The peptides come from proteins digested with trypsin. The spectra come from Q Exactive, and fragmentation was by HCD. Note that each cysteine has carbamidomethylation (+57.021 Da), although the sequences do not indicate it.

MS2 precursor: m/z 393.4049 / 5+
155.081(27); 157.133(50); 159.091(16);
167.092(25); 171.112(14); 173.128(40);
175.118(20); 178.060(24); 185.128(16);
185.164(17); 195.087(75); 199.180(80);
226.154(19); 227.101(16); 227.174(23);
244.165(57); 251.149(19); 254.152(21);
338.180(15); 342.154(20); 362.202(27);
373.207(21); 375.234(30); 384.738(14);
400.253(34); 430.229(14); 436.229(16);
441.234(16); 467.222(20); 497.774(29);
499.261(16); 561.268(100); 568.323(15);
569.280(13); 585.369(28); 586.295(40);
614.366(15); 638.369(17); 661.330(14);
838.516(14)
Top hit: VGHAGLPGHPELHCTPGVK
Match probability: 60%
Measured neutral mass: 1961.988 Da
Ions assigned: 400.253 [y4], 661.330 [y6], 569.280 [y10++]